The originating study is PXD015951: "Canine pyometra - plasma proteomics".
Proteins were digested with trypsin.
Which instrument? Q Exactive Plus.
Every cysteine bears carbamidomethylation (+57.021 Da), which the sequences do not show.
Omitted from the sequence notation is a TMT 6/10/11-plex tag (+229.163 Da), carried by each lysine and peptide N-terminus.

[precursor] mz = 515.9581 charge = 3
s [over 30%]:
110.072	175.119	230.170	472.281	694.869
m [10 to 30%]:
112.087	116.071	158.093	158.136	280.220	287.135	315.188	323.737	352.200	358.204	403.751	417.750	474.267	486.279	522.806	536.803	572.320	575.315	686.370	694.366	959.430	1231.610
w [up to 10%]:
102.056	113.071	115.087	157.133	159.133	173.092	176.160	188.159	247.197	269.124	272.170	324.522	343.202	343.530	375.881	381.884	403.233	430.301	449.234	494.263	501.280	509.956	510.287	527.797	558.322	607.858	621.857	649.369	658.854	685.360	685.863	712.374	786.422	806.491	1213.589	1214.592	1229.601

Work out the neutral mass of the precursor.
1544.852 Da. Working: subtract the proton mass 1.00728 from the m/z, then multiply by 3.

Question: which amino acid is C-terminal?
Residue: arginine (R).

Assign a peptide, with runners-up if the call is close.
KSCHTAVER, 0.99

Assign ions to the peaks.
ion	m/z
immonium E	102.056
immonium H	110.072
immonium R-NH3	112.087
y1-NH3+	158.093
TA internal	173.092
y1+	175.119
cleaved tag	230.170
y2-NH3+	287.135
y3+	403.233
b3++	417.750
y4+	474.267
b4++	486.279
parent-H2O+++	509.956
parent-NH3+++	510.287
b5-H2O++	527.797
b5++	536.803
b6++	572.320
y5+	575.315
b7++	621.857
b8++	686.370
y6-H2O+	694.366
y6+	712.374
a3+	806.491
y8+	959.430

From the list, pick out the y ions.
y1, y3, y4, y5, y6 and y8.

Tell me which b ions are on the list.
b3, b4, b5, b6, b7 and b8.